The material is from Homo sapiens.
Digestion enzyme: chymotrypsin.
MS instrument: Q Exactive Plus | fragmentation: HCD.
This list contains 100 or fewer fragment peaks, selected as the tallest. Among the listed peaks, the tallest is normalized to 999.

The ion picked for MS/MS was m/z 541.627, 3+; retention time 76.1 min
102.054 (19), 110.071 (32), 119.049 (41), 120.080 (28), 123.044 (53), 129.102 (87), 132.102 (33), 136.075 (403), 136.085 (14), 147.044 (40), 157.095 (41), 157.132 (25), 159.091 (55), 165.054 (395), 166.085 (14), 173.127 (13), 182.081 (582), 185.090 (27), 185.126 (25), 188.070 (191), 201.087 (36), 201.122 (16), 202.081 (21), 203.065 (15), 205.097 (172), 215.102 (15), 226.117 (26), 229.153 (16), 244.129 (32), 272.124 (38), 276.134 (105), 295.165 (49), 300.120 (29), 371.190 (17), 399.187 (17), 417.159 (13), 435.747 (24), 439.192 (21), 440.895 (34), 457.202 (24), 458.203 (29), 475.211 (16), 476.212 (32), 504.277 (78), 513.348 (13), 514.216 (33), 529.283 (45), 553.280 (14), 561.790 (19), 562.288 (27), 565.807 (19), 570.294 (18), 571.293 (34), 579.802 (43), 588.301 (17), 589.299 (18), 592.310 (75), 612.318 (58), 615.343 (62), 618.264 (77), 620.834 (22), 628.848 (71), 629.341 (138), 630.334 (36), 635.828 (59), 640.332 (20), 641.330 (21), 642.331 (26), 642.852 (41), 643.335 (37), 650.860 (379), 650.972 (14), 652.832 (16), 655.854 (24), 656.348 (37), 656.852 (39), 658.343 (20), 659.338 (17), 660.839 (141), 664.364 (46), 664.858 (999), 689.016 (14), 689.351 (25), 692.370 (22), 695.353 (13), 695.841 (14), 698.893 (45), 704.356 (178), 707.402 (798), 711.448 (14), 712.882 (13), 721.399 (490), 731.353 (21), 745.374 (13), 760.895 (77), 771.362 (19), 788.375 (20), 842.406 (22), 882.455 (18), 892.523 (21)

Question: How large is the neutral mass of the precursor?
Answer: By the relation M = (m/z − 1.00728) × 3, M is 1621.859 Da.

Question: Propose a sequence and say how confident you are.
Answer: RAC[+57.0215]TELGIRTVAIY
Estimated confidence: firm, 99%
Other candidates: none in contention

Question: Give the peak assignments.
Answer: imm. E = 102.054 | imm. Y = 136.075 | int AI-CO = 157.132 | int TV-CO = 173.127 | y1 = 182.081 | int AI = 185.126 | int TV = 201.122 | y2 = 295.165 | b9++ = 529.283 | b10-NH3++ = 571.293 | b10++ = 579.802 | b5 = 618.264 | b11-NH3++ = 620.834 | b11++ = 629.341 | b12-H2O++ = 655.854 | b12-NH3++ = 656.348 | b12-NH3++ isotope = 656.852 | b12++ = 664.858 | b13-NH3++ = 712.882 | b13++ = 721.399 | b6 = 731.353 | b7 = 788.375 | y8 = 892.523

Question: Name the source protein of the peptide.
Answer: Pyruvate carboxylase, mitochondrial (PC, P11498), residues 54 to 67.

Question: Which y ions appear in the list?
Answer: y1, y2 and y8.

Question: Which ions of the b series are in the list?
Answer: b5, b6, b7, b9, b10, b11, b12 and b13.

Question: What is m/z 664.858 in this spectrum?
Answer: m/z: 664.858 | Ion: b12++ | Description: the first 12 residues (RACTELGIRTVA), charge 2+